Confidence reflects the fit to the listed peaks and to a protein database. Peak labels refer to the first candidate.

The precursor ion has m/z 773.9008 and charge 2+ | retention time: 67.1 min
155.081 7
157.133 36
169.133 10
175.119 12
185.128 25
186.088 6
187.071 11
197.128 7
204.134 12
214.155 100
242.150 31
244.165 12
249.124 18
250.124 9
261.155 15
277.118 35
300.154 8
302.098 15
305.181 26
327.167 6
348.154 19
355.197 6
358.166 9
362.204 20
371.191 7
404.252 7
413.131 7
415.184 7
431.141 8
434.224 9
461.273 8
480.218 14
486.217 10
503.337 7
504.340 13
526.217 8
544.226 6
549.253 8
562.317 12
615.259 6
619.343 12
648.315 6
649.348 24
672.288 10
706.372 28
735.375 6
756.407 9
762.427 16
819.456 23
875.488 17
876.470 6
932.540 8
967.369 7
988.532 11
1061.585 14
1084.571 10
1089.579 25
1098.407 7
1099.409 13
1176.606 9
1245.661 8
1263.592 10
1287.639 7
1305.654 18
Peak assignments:
y2 +GK 204.134
y3 +T 305.181
y4 +V 404.252
y6 +GT 562.317
y7 +S 649.348
y8 +I 762.427
y11 +GEI 1061.585
y12 +D 1176.606
y13 +E 1305.654
b2 +[+57.0215]-AL 242.150
b3 +E 371.191
b4 +D 486.217
b6 +GE 672.288
y13-H2O 1287.639
a2 214.155
int(GEI) 300.154
int(EDG) 302.098
int(LEDG) 415.184
int(EDGE) 431.141
Proposed sequence: [+57.0215]-ALEDGEIISGTVTGK
Confidence: 65%

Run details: Taxon: Cupriavidus metallidurans CH34. Recorded for this sample: medium: Tris-buffered mineral salt medium with sodium gluconate. Peptides were generated by digestion with trypsin. Precursors were fragmented using HCD; instrument: Orbitrap Exploris 480.